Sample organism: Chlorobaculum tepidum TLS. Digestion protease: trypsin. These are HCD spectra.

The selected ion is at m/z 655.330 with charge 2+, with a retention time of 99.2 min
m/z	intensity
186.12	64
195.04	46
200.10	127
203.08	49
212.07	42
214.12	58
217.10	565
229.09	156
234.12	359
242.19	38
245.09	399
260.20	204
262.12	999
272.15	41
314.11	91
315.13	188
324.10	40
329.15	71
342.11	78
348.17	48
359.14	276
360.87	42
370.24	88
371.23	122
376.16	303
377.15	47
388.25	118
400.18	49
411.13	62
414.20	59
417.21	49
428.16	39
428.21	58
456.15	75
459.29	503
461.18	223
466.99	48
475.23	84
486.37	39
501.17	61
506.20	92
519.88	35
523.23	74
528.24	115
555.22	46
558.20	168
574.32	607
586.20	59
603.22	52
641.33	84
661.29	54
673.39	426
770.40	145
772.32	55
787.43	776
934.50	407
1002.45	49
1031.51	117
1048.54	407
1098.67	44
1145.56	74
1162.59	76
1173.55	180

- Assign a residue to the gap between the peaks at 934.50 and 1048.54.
  Subtraction gives 114.04, which matches the residue mass of asparagine (N) (114.04).

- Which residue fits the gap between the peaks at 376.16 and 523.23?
  Gap of 147.07 observed, consistent with residue mass 147.07 for phenylalanine (F).

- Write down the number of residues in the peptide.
  A total of 11 residues.

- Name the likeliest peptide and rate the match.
  * FNNFNVDAQLK, high, 99%

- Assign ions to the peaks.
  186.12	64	int NV-CO
195.04	46	n/a
200.10	127	int AQ
203.08	49	n/a
212.07	42	n/a
214.12	58	int NV
217.10	565	n/a
229.09	156	int NN
234.12	359	a2
242.19	38	y2-H2O
245.09	399	b2-NH3
260.20	204	y2
262.12	999	b2
272.15	41	n/a
314.11	91	n/a
315.13	188	int DAQ
324.10	40	n/a
329.15	71	int NVD
342.11	78	n/a
348.17	48	a3
359.14	276	b3-NH3
360.87	42	n/a
370.24	88	y3-H2O
371.23	122	y3-NH3
376.16	303	b3
377.15	47	n/a
388.25	118	y3
400.18	49	int NVDA
411.13	62	n/a
414.20	59	int VDAQ
417.21	49	n/a
428.16	39	n/a
428.21	58	int DAQL
456.15	75	n/a
459.29	503	y4
461.18	223	n/a
466.99	48	n/a
475.23	84	int NFNV
486.37	39	n/a
501.17	61	n/a
506.20	92	b4-NH3
519.88	35	n/a
523.23	74	b4
528.24	115	n/a
555.22	46	n/a
558.20	168	n/a
574.32	607	y5
586.20	59	n/a
603.22	52	n/a
641.33	84	n/a
661.29	54	n/a
673.39	426	y6
770.40	145	y7-NH3
772.32	55	n/a
787.43	776	y7
934.50	407	y8
1002.45	49	n/a
1031.51	117	y9-NH3
1048.54	407	y9
1098.67	44	n/a
1145.56	74	n/a
1162.59	76	y10
1173.55	180	n/a

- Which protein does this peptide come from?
  Bacteriochlorophyll a protein (fmoA, Q46393), residues 304 to 314.

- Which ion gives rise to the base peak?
  The peak at m/z 262.12 is b2: the first 2 residues (FN), charge 1+.